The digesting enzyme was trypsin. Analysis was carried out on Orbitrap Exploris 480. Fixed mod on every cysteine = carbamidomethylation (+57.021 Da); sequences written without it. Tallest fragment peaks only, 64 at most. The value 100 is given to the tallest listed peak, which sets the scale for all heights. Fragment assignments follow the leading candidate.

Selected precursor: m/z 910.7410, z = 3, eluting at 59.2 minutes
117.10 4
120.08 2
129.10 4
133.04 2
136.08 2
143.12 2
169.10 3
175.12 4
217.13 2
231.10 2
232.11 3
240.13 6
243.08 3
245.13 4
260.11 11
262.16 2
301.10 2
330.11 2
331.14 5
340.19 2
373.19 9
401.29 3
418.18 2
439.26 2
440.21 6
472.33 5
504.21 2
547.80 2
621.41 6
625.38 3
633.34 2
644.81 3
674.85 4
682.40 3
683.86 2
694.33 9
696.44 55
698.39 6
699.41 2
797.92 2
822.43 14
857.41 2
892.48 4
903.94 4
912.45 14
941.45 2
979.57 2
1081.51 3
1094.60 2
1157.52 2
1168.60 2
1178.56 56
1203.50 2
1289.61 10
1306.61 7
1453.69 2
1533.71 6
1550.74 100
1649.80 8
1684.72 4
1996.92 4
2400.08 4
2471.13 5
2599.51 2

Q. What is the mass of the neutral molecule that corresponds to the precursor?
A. 2729.201 Da, where the mass equals 3 times (m/z − 1.00728).

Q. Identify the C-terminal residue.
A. Arginine, written R.

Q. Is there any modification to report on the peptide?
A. Negative.

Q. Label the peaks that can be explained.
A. imm(F) = 120.08, imm(C(cam)) = 133.04, imm(Y) = 136.08, y1 = 175.12, PF-CO internal = 217.13, a2 = 232.11, PF internal = 245.13, b2 = 260.11, b3 = 331.14, PFQ internal = 373.19, b4 = 418.18, y11-H2O++ = 644.81, y5 = 694.33, y6 = 822.43, y16++ = 941.45, y9 = 1081.51, y10 = 1178.56, y11 = 1306.61, y12 = 1453.69, y13-NH3 = 1533.71, y13 = 1550.74, y14 = 1649.80, y17 = 1996.92, y21 = 2400.08, y22 = 2471.13

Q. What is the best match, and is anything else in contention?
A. VCASCGVDTMVPFQPSGDKPVYCR [very high, 99%]

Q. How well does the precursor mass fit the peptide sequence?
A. Taking 910.7429 as the calculated m/z, the error equals -2.1 ppm.

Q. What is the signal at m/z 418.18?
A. The signal at m/z 418.18 corresponds to b4, namely the first 4 residues (VCAS), charge 1+.

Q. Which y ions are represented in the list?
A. y1, y5, y6, y9, y10, y11, y12, y13, y14, y16, y17, y21 and y22.

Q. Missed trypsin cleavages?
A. There are none.